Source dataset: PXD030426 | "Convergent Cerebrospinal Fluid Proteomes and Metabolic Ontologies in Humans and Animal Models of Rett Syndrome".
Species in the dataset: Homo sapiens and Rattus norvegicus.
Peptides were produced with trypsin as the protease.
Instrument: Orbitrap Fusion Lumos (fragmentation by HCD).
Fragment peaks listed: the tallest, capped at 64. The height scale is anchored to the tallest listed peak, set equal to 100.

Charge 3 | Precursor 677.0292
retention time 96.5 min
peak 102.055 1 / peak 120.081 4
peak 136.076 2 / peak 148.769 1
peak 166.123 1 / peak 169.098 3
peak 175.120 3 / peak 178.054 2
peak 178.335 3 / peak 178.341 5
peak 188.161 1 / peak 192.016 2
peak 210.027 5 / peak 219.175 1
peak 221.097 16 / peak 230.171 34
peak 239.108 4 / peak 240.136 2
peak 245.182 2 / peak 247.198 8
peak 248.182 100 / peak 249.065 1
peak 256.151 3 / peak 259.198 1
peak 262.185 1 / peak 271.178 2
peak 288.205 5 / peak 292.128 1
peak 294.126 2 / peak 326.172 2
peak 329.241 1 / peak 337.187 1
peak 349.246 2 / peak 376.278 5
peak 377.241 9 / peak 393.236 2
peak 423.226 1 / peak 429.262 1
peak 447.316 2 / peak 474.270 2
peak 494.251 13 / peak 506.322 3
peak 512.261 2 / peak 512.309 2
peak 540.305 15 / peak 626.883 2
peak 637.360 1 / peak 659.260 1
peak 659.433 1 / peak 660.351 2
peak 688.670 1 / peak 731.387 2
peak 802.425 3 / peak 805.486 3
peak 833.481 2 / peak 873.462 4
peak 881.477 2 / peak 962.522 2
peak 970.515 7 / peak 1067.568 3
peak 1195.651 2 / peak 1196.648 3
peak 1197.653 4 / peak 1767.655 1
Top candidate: (+229.16)-FYPPVEPPAAAWGEIR [confident]
Modified residues: a TMT 6/10/11-plex tag on the N-terminus
Molecular formula: C95[13C]4H142N21[15N]O24
Calculated monoisotopic mass: 2028.0672 Da
Precursor error: -0.7 ppm
Matched intensity: 36%
Bond coverage: 13 of 15
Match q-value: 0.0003
Precursor neutral mass: 2028.066 Da
Residues the ladder does not order: P4-V5, G13-E14
Fragment annotation: imm E (102.055), imm F (120.081), imm Y (136.076), y1+ (175.120), cleaved tag (230.171), PAA internal (240.136), y2-NH3+ (271.178), y2+ (288.205), PVE internal (326.172), PPAA internal (337.187), a1+ (349.246), b1+ (377.241), PPVE internal (423.226), y4+ (474.270), a2+ (512.309), b2+ (540.305), b3+ (637.360), y5+ (660.351), y6+ (731.387), y7+ (802.425), a5+ (805.486), b5+ (833.481), y8+ (873.462), b6+ (962.522), y9+ (970.515), y10+ (1067.568)